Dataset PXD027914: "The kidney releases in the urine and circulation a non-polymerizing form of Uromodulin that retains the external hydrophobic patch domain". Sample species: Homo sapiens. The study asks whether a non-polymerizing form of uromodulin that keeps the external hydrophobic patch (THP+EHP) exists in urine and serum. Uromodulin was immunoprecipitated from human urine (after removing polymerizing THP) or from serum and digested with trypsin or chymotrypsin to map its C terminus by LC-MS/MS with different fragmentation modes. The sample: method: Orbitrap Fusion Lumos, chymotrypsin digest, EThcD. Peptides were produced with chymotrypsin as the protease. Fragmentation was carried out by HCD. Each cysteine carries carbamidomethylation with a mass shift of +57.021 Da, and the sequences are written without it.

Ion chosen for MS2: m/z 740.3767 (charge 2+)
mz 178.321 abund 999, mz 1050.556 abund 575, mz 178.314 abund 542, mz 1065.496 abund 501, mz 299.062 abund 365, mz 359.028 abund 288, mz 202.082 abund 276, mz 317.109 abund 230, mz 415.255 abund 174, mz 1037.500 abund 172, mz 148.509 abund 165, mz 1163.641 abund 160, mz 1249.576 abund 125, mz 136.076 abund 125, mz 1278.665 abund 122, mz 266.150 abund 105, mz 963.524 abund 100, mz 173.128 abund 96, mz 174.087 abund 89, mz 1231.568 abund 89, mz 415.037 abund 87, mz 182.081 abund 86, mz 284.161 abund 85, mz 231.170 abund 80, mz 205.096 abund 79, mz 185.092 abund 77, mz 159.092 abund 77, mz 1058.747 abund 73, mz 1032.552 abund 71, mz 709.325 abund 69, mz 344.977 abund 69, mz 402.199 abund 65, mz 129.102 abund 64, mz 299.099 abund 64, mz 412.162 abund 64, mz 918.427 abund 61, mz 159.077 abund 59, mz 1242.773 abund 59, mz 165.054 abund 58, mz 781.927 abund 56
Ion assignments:
* 231.17 = y2
* 415.26 = y4
* 963.52 = y9
* 1050.56 = y10
* 1163.64 = y11
* 1278.67 = y12
* 202.08 = b2
* 317.11 = b3
* 918.43 = b9
* 1065.50 = b10
* 1249.58 = b12
* 1032.55 = y10-H2O
* 299.10 = b3-H2O
* 1231.57 = b12-H2O
* 174.09 = a2
* 1037.50 = a10
* 185.09 = PS internal
* 205.10 = GF internal
* 266.15 = PSV-H2O internal
* 284.16 = PSV internal
Proposed sequence: NSDISSTRGFPSVL (0.99)
Modified residues: none
Elemental formula: C63H102N18O23
Matched intensity: 48%
Cleavages seen: 7 of 13
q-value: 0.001
From protein: Immunoglobulin heavy constant mu (IGHM, P01871)
Residues: 47-60
Species: Homo sapiens
Measured neutral mass: 1478.739 Da
Cleavage: one end was not made by the enzyme